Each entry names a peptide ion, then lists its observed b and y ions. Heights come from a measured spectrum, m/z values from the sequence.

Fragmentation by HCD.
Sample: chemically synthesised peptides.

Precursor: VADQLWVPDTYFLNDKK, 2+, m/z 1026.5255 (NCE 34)
MZ 147.113 INT 3 (y1); MZ 286.140 INT 74 (b3); MZ 414.198 INT 100 (b4); MZ 504.278 INT 17 (y4); MZ 527.282 INT 4 (b5); MZ 617.362 INT 8 (y5); MZ 819.930 INT 8 (y13^2+); MZ 883.959 INT 5 (y14^2+); MZ 1548.773 INT 2 (b13); MZ 1638.853 INT 21 (y13)
MZ 1766.911 INT 2 (y14)

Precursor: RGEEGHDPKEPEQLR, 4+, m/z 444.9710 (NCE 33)
MZ 175.119 INT 16 (y1); MZ 214.130 INT 3 (b2); MZ 288.203 INT 14 (y2); MZ 321.682 INT 32 (y5^2+); MZ 333.651 INT 30 (b6^2+); MZ 336.162 INT 1 (b9^3+); MZ 343.172 INT 15 (b3); MZ 379.176 INT 9 (b10^3+); MZ 391.165 INT 99 (b7^2+); MZ 411.527 INT 3 (b11^3+)
MZ 416.262 INT 37 (y3); MZ 416.883 INT 2 (y10^3+); MZ 439.691 INT 8 (b8^2+); MZ 450.251 INT 5 (y7^2+); MZ 454.541 INT 1 (b12^3+); MZ 472.215 INT 23 (b4); MZ 498.777 INT 19 (y8^2+); MZ 503.739 INT 6 (b9^2+); MZ 529.237 INT 57 (b5); MZ 545.304 INT 35 (y4)
MZ 556.291 INT 1 (y9^2+); MZ 568.260 INT 8 (b10^2+); MZ 642.357 INT 100 (y5); MZ 666.295 INT 9 (b6); MZ 771.400 INT 28 (y6); MZ 781.322 INT 54 (b7); MZ 878.375 INT 1 (b8); MZ 899.495 INT 8 (y7); MZ 996.547 INT 4 (y8)

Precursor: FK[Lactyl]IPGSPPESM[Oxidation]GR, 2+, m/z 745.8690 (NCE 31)
MZ 175.119 INT 12 (y1); MZ 232.140 INT 1 (y2); MZ 348.192 INT 100 (b2); MZ 379.176 INT 1 (y3); MZ 395.182 INT 11 (y7^2+); MZ 461.276 INT 26 (b3); MZ 466.208 INT 3 (y4); MZ 467.208 INT 1 (y9^2+); MZ 515.735 INT 8 (y10^2+); MZ 556.785 INT 1 (b10^2+)
MZ 572.277 INT 5 (y11^2+); MZ 615.350 INT 1 (b5); MZ 692.303 INT 2 (y6); MZ 789.356 INT 8 (y7); MZ 876.388 INT 2 (y8); MZ 933.409 INT 2 (y9); MZ 1030.462 INT 65 (y10); MZ 1143.546 INT 7 (y11)

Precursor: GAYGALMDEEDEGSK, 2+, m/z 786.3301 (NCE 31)
MZ 129.066 INT 14 (b2); MZ 147.113 INT 44 (y1); MZ 234.145 INT 5 (y2); MZ 291.166 INT 36 (y3); MZ 292.129 INT 52 (b3); MZ 420.209 INT 100 (y4); MZ 520.198 INT 7 (y9^2+); MZ 533.272 INT 8 (b6); MZ 664.278 INT 6 (y6); MZ 722.301 INT 7 (y13^2+)
MZ 793.321 INT 18 (y7); MZ 908.348 INT 44 (y8); MZ 1039.388 INT 77 (y9); MZ 1152.451 INT 29 (b11); MZ 1152.473 INT 29 (y10); MZ 1223.510 INT 6 (y11); MZ 1280.531 INT 22 (y12)

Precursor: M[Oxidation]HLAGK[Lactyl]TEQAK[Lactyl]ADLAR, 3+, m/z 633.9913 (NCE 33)
MZ 175.119 INT 30 (y1); MZ 246.156 INT 10 (y2); MZ 285.102 INT 29 (b2); MZ 359.240 INT 45 (y3); MZ 363.684 INT 10 (b6^2+); MZ 373.214 INT 9 (y6^2+); MZ 398.186 INT 33 (b3); MZ 408.732 INT 4 (y7^2+); MZ 414.208 INT 13 (b7^2+); MZ 469.223 INT 25 (b4)
MZ 474.267 INT 38 (y4); MZ 478.729 INT 7 (b8^2+); MZ 526.244 INT 28 (b5); MZ 545.304 INT 100 (y5); MZ 578.277 INT 3 (b10^2+); MZ 678.335 INT 2 (b11^2+); MZ 726.360 INT 39 (b6); MZ 745.420 INT 88 (y6); MZ 816.457 INT 92 (y7); MZ 827.408 INT 15 (b7)
MZ 944.516 INT 52 (y8); MZ 956.451 INT 13 (b8); MZ 1073.559 INT 16 (y9); MZ 1084.509 INT 6 (b9); MZ 1155.546 INT 11 (b10); MZ 1174.606 INT 9 (y10)